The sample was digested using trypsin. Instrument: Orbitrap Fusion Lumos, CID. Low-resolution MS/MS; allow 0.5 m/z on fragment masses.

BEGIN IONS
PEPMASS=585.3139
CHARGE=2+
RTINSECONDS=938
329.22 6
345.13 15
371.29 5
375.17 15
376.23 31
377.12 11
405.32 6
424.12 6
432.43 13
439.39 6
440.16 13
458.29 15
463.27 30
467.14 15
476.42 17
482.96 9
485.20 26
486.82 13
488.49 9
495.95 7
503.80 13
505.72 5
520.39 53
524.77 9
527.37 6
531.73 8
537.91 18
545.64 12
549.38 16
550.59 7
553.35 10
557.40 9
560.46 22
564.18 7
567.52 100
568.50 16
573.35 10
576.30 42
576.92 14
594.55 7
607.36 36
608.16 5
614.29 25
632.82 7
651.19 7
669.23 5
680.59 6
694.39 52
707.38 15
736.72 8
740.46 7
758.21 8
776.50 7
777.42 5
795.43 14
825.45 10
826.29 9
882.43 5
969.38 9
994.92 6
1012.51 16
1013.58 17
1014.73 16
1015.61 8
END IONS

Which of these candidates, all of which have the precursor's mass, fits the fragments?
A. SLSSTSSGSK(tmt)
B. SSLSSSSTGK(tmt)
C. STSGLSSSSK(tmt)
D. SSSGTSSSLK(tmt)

SLSSTSSGSK(tmt), choice A.

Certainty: 0.99
Explained peaks: 375.17 = b4; 376.23 = y1; 377.12 = y1 13C; 458.29 = b5-18; 463.27 = y2; 485.20 = y8^2+; 520.39 = y3; 576.30 = precursor-18^2+; 607.36 = y4; 694.39 = y5; 707.38 = b8; 795.43 = y6; 882.43 = y7; 969.38 = y8